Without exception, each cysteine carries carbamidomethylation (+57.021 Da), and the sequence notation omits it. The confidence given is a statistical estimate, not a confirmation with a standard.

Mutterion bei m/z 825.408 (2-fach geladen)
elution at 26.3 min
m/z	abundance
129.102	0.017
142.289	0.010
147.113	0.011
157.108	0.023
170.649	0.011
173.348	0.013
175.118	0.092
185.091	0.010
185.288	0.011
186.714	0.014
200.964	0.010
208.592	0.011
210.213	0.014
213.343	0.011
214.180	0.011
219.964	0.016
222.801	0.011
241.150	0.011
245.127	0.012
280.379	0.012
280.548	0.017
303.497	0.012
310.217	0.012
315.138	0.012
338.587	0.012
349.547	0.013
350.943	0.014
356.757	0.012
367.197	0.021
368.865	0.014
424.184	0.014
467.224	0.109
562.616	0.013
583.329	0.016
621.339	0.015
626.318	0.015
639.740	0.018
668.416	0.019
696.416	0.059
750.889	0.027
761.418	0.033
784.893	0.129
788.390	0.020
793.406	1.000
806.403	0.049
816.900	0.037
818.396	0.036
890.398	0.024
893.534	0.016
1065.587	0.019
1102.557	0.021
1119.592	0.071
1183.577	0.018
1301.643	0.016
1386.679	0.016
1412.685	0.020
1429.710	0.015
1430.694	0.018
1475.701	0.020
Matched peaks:
mz,ion
175.12,y1+
467.22,y3+
583.33,b5+
696.42,b6+
1183.58,b10+
1475.70,b12+
157.11,y1-H2O+
890.40,y7-CH4SO+
1301.64,y11-CH4SO+
1429.71,y12-CH4SO+
1119.59,b10-CH4SO+
668.42,a6+
793.41,parent-CH4SO++
816.90,parent-NH3++
Peptide call: RQLNALPQM[Oxidation]DYER (probable, 90%)
Modifications: oxidation on M9
Molecular formula: C69H112N22O23S
Calculated mass: 1648.7991 Da
Intensity explained: 65%
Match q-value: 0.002
Observed mass: 1648.801 Da
Residues whose order the peaks leave open: R1-A5, P7-D10, Y11-E12

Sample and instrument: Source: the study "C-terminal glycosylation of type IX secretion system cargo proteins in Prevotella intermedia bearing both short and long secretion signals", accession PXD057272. Sample source (organism): Prevotella intermedia ATCC 25611 = DSM 20706. Sample details: strain: ATCC 25611; medium: brain-heart infusion and tryptic soy broth with hemin, vitamin K and cysteine; time: 24 h growth. The peptides result from digestion with trypsin. Which instrument? Orbitrap Fusion Lumos.